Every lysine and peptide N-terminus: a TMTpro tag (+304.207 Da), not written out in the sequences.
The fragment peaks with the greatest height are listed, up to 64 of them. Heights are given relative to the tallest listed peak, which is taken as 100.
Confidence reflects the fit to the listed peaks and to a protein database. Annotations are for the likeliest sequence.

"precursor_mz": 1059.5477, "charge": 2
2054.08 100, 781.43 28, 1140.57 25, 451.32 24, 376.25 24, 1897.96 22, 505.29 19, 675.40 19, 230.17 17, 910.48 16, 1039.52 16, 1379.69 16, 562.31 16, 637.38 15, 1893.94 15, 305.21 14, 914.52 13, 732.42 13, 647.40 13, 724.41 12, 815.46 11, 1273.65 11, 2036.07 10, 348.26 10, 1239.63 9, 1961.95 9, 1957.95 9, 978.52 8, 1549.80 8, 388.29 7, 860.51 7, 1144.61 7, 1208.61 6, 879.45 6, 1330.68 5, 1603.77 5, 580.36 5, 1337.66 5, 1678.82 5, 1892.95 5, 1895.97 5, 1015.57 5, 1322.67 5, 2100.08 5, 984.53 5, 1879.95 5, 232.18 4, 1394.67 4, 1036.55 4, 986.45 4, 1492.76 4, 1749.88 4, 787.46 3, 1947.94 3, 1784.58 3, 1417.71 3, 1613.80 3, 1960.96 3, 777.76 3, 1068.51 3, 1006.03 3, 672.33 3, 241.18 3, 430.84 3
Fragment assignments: 305.21: cleaved tag; 348.26: a1; 376.25: b1; 451.32: y1; 505.29: b2; 562.31: b3; 580.36: y2; 637.38: y3; 647.40: a4; 675.40: b4; 724.41: y4; 732.42: b5; 781.43: y5; 815.46: b6-CH4SO; 879.45: b6; 910.48: y6; 914.52: b7-CH4SO; 978.52: b7; 1015.57: b8-CH4SO; 1039.52: y7; 1140.57: y8; 1144.61: b9-CH4SO; 1208.61: b9; 1239.63: y9; 1273.65: b10-CH4SO; 1322.67: y10-CH4SO; 1330.68: b11-CH4SO; 1337.66: b10; 1379.69: y11-CH4SO; 1394.67: b11; 1417.71: b12-CH4SO; 1549.80: y13-CH4SO; 1603.77: b14-CH4SO; 1613.80: y13
Possible identities:
* AEGLGM[+15.9949]VTEEGSGEK, probability 0.99
Formula: C76[13C]14H150N18[15N]4O33S; Error: +0.0 ppm; Share of listed intensity explained: 59%; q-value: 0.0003; Organism: Mus musculus; Order taken from the database: none

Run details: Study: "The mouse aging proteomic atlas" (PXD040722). The sample analysed here came from Mus musculus. The proteins were cleaved with trypsin. Run on Orbitrap Fusion Lumos.